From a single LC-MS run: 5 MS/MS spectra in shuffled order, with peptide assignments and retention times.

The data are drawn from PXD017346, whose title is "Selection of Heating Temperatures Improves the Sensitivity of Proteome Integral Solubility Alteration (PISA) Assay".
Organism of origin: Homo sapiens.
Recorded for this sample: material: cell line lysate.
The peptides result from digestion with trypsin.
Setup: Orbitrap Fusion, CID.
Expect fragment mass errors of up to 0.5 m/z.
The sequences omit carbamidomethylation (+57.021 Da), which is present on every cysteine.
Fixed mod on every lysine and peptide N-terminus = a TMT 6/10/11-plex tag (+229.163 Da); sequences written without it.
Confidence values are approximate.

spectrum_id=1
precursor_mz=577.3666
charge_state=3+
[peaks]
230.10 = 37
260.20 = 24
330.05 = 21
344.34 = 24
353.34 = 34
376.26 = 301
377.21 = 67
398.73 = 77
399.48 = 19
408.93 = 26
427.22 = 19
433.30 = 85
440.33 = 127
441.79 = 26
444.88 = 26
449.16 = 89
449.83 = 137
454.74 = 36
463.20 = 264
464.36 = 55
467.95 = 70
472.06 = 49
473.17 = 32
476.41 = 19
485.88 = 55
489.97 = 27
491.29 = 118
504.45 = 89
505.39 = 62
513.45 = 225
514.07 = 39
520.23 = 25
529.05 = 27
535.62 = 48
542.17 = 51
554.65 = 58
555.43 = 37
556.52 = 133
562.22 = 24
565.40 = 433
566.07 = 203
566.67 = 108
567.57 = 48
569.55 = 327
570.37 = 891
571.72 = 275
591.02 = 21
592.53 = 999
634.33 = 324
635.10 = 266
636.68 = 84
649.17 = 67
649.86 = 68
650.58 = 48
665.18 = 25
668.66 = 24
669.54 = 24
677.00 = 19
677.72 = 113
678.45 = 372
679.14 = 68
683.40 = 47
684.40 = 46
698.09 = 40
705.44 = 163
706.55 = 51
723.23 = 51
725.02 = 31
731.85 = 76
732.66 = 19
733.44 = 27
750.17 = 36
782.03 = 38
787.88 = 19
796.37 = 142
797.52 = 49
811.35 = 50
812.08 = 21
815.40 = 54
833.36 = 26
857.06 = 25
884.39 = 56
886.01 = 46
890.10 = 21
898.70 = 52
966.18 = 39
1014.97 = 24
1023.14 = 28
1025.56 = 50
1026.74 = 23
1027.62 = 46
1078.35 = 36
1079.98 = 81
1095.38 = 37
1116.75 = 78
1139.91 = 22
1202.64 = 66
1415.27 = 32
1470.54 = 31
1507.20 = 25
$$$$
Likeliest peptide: LQVLLTQIESK 0.99
Ions assigned: y(1) +K at 376.26; y(2) +S at 463.20; y(3) +E at 592.53; y(4) +I at 705.44; y(5) +Q at 833.36; y(6) 2+ +T at 467.95; b(3) +LQV at 570.37; b(4) +L at 683.40; b(5) +L at 796.37; b(6) 2+ +T at 449.16; b(7) +Q at 1025.56; b(7) 2+ at 513.45; b(8) 2+ +I at 569.55; b(9) 2+ +E at 634.33; b(10) 2+ +S at 677.72; b(6)-H2O 2+ at 440.33; b(7)-H2O 2+ at 504.45; y(1) M+1 at 377.21; y(2) M+1 at 464.36; y(4) M+1 at 706.55; b(5) M+1 at 797.52; b(7) M+1 at 1026.74
Eluted at 56.2 min

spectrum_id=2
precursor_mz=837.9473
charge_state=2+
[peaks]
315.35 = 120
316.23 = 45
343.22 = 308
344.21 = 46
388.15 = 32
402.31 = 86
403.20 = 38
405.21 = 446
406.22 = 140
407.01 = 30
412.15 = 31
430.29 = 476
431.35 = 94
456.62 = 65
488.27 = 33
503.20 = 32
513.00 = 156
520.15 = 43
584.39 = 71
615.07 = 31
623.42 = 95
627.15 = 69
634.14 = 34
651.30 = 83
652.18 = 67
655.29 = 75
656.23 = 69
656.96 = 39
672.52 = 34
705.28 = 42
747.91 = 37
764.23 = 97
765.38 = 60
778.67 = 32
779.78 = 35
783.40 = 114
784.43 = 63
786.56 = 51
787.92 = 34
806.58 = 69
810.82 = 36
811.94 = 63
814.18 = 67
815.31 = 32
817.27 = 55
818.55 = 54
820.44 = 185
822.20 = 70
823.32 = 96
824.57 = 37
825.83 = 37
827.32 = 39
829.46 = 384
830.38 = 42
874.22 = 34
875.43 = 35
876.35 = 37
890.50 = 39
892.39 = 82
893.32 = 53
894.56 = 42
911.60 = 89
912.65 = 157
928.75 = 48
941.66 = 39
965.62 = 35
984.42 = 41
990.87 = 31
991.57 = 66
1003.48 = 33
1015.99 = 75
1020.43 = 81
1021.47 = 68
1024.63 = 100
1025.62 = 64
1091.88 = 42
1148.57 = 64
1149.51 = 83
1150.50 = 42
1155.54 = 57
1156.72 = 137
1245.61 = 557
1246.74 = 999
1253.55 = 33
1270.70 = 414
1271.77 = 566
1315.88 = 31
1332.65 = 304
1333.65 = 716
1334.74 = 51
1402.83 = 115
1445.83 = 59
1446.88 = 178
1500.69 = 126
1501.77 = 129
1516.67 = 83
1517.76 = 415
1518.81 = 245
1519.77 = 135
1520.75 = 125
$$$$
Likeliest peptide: LSPGAQQLMDMVR 0.99
Ions assigned: y(3) +MVR at 405.21; y(4) +D at 520.15; y(5) +M at 651.30; y(6) +L at 764.23; y(7) +Q at 892.39; y(8) +Q at 1020.43; y(10) +GA at 1148.57; y(11) +P at 1245.61; y(11) 2+ at 623.42; y(12) +S at 1332.65; b(1) +L at 343.22; b(2) +S at 430.29; b(4) +PG at 584.39; b(6) +AQ at 783.40; b(7) +Q at 911.60; b(8) +L at 1024.63; b(9) +M at 1155.54; b(10) +D at 1270.70; b(12) +MV at 1500.69; y(3)-NH3 at 388.15; y(4)-NH3 at 503.20; y(7)-NH3 at 875.43; y(8)-NH3 at 1003.48; b(10)-NH3 at 1253.55; a(1) at 315.35; a(2) at 402.31; y(3) M+1 at 406.22; b(2) M+1 at 431.35; b(6) M+1 at 784.43; y(7) M+1 at 893.32; b(8) M+1 at 1025.62; b(12) M+1 at 1501.77
Eluted at 38.0 min

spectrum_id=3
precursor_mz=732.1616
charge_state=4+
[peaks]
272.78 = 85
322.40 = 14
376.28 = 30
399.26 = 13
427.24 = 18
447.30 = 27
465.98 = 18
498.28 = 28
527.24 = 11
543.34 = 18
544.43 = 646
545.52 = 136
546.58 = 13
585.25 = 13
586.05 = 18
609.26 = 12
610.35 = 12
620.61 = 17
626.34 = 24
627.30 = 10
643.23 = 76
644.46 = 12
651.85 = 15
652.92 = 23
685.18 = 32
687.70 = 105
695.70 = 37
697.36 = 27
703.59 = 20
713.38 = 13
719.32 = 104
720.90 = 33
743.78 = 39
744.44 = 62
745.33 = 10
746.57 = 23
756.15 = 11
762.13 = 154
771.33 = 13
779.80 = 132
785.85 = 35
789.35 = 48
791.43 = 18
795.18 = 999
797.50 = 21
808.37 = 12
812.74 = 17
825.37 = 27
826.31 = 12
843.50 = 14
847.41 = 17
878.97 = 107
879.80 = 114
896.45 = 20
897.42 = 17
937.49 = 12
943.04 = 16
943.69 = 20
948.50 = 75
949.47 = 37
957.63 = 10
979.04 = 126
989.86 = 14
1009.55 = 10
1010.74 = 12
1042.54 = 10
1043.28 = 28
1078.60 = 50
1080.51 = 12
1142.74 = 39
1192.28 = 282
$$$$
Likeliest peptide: MQGSITTPGSIALAQAQAQAQVPAK 0.99
Ions assigned: y(1) +K at 376.28; y(2) +A at 447.30; y(3) +P at 544.43; y(3) 2+ at 272.78; y(11) 2+ at 685.18; b(5) at 746.57; b(7) +TT at 948.50; b(12) 2+ at 687.70; b(14) 2+ +LA at 779.80; b(16) 2+ +QA at 878.97; y(4)-NH3 at 626.34; y(3) M+1 at 545.52; y(4)-NH3 M+1 at 627.30; b(7) M+1 at 949.47
Eluted at 35.5 min

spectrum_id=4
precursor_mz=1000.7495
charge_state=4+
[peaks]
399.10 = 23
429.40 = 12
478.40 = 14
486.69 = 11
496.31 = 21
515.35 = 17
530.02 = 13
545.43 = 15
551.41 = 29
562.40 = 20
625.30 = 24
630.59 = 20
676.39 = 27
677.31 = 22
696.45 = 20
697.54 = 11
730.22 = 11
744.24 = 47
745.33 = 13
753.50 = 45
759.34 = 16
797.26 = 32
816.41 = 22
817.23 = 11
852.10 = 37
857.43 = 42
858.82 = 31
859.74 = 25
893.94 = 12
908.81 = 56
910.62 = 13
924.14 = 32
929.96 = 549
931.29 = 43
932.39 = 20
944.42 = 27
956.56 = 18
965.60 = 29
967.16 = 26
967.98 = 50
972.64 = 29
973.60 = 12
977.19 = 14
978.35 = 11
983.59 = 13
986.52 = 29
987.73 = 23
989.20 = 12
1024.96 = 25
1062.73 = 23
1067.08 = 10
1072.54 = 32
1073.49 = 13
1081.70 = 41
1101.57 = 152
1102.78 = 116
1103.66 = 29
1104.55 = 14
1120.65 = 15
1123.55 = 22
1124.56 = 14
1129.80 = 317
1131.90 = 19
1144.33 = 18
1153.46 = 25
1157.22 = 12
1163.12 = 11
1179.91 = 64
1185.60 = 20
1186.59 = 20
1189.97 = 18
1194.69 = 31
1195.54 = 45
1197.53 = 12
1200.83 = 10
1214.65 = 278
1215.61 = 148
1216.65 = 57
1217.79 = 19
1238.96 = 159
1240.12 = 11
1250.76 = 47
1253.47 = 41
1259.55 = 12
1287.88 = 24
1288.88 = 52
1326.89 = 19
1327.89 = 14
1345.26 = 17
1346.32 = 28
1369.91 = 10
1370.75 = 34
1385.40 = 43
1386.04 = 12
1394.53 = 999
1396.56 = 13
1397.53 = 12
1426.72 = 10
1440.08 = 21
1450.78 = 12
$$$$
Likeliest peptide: GIDDNLDEIPDGEMPQVDHLVFVVHGIGPVCDLR 0.99
Ions assigned: y(7) at 816.41; y(9) +GI at 986.52; y(10) +H at 1123.55; y(21) 2+ at 1194.69; y(23) 2+ +GE at 1287.88; y(33) 3+ at 1238.96; b(6) at 857.43; b(7) +D at 972.64; b(8) +E at 1101.57; b(9) +I at 1214.65; y(7) M+1 at 817.23; b(7) M+1 at 973.60; y(10) M+1 at 1124.56; b(9) M+1 at 1215.61
Eluted at 61.0 min

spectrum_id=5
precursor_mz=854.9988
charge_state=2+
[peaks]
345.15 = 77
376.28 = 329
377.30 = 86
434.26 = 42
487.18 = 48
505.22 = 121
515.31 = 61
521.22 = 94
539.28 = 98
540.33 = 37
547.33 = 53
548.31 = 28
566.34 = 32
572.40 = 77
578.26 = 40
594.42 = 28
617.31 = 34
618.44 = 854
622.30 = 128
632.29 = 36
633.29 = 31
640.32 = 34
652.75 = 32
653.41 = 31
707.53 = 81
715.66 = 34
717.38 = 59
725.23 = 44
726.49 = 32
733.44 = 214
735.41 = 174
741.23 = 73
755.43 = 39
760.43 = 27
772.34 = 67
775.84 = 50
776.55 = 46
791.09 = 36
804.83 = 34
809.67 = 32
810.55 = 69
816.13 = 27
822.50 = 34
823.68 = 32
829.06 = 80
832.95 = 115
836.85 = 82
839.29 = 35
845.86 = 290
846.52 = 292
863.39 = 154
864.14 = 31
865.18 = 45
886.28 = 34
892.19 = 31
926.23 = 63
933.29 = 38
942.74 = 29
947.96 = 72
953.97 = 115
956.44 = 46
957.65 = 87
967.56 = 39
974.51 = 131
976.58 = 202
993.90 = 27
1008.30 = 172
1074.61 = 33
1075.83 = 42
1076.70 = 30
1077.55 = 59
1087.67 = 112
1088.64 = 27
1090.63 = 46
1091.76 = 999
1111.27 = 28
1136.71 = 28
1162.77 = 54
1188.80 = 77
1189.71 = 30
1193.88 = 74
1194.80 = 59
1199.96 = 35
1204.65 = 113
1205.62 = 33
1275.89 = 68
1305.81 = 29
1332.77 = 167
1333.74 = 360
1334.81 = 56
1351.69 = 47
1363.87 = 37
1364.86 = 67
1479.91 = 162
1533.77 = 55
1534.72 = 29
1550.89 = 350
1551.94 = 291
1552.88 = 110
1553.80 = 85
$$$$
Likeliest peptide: FGSTLQLDLEK 0.99
Ions assigned: y(1) +K at 376.28; y(2) +E at 505.22; y(3) +L at 618.44; y(4) +D at 733.44; y(5) +L at 846.52; y(6) +Q at 974.51; y(7) +L at 1087.67; y(8) +T at 1188.80; y(10) +GS at 1332.77; b(2) +FG at 434.26; b(3) +S at 521.22; b(4) +T at 622.30; b(5) +L at 735.41; b(6) +Q at 863.39; b(7) +L at 976.58; b(8) +D at 1091.76; b(9) +L at 1204.65; b(10) +E at 1333.74; y(6)-NH3 at 957.65; b(5)-H2O at 717.38; b(8)-NH3 at 1074.61; a(4) at 594.42; p-H2O 2+ at 845.86; y(7) M+1 at 1088.64; y(8) M+1 at 1189.71; b(9) M+1 at 1205.62; b(10) M+1 at 1334.81
Eluted at 39.7 min